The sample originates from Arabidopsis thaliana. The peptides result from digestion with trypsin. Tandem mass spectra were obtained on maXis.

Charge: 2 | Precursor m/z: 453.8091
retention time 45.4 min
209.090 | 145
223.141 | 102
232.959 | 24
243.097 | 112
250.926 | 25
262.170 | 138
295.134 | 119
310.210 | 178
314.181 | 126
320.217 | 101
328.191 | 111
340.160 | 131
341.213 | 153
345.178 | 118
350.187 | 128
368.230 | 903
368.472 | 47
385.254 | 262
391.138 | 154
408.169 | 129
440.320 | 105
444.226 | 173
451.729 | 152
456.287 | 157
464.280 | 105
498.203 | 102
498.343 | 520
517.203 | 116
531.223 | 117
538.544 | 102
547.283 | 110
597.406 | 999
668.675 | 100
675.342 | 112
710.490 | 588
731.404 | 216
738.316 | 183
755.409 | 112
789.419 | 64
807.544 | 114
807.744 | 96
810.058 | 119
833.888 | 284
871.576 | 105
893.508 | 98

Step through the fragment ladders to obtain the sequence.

The precursor ion at m/z 453.8091 carries charge 2+, so its neutral mass is 905.604 Da.

With water plus a proton (19.018) as the starting point, the y ladder from the C-terminus reads:
y ion 385.254: +366.236 = a gap that this step does not resolve
y ion 498.343: +113.089 = L/I
y ion 597.406: +99.063 = V
y ion 710.490: +113.084 = L/I
y ion 807.544: +97.054 = P
MH+ - last y ion: 99.07 = V

These steps get as far as VPLVL[366.236 Da], leaving the gaps open. L stands for leucine or isoleucine, which have the same mass.

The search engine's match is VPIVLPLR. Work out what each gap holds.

Gap 366.236 -> PLR (366.238)
Whole peptide: calculated 905.606 Da, measured 905.604.

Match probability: 99%
Peak identities: 597.41 y(5), 368.23 y(3)-NH3, 710.49 y(6), 498.34 y(4), 385.25 y(3), 310.21 b(3), 807.54 y(7)